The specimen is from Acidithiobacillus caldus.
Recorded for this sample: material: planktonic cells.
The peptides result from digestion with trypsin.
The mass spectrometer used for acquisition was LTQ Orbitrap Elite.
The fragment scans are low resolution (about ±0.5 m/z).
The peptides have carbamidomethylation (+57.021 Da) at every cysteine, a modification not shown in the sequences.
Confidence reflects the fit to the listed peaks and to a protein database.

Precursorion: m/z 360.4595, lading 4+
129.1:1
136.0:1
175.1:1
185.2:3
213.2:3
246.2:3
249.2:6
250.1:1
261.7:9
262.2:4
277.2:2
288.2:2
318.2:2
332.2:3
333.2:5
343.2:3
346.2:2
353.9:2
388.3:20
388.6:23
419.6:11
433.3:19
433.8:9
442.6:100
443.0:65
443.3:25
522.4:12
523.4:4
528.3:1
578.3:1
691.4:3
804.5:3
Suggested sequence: LYREEILPHIR (99%)
Molecular formula: C66H107N19O17; Precursor error: -0.2 ppm; Matched intensity: 53%; Bond coverage: 7 of 10; Observed mass: 1437.809 Da; Order not fixed by the main ion series: H9-R11
Fragment matches: 442.6 is y10³⁺, 388.6 is y9³⁺, 433.3 is b3, 522.4 is y4, 261.7 is y4²⁺, 249.2 is a2, 523.4 is y4+i, 213.2 is y3²⁺, 804.5 is b6, 691.4 is b5, 277.2 is b2